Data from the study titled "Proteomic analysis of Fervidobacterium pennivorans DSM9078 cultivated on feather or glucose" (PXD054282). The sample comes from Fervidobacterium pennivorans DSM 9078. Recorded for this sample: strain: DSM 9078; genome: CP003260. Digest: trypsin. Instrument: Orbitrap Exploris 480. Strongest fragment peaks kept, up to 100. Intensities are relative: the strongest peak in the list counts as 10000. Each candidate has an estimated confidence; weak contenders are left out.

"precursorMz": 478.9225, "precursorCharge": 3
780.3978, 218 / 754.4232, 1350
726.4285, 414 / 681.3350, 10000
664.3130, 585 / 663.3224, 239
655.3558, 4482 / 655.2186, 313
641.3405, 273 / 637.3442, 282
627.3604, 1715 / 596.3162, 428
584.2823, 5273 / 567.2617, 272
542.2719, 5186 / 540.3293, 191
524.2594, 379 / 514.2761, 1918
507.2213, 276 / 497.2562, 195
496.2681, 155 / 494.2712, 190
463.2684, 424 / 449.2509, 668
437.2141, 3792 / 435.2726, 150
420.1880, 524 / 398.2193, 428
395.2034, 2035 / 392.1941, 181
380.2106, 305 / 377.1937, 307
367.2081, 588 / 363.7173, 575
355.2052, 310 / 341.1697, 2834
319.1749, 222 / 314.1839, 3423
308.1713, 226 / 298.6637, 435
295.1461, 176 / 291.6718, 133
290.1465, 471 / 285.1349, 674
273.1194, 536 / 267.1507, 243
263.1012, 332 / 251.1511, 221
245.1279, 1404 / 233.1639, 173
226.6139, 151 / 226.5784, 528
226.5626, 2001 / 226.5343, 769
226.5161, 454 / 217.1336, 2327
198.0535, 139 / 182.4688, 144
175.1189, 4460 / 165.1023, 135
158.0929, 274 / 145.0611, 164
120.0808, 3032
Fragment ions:
m/z 175.1189: y1+
m/z 290.1465: y2+
m/z 437.2141: y3+
m/z 584.2823: y4+
m/z 681.3350: y5+
m/z 341.1697: y5++
m/z 780.3978: y6+
m/z 145.0611: b2+
m/z 395.2034: b4+
m/z 542.2719: b5+
m/z 655.3558: b6+
m/z 754.4232: b7+
m/z 158.0929: y1-NH3+
m/z 273.1194: y2-NH3+
m/z 420.1880: y3-NH3+
m/z 567.2617: y4-NH3+
m/z 663.3224: y5-H2O+
m/z 664.3130: y5-NH3+
m/z 377.1937: b4-H2O+
m/z 524.2594: b5-H2O+
m/z 637.3442: b6-H2O+
m/z 319.1749: b6-H2O++
m/z 367.2081: a4+
m/z 514.2761: a5+
m/z 627.3604: a6+
m/z 726.4285: a7+
m/z 217.1336: PF-CO internal
m/z 245.1279: PF internal
m/z 251.1511: LH internal
m/z 263.1012: FD internal
m/z 267.1507: FF-CO internal
m/z 285.1349: HF internal
m/z 295.1461: FF internal
m/z 308.1713: GLH internal
m/z 392.1941: PFF internal
m/z 398.2193: LHF internal
m/z 507.2213: PFFD internal
m/z 120.0808: immonium F
Candidate: SGLHFIVPFFDR
Confidence in the match: very strong, 99%
Chemical formula: C70H99N17O16
Theoretical neutral mass: 1433.7456 Da
Mass error: +0.1 ppm
Share of listed intensity explained: 82%
Backbone bonds with an ion: 9 of 11
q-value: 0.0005
From protein: Membrane protease subunit, stomatin/prohibitin (Ferpe_0943, H9UC10)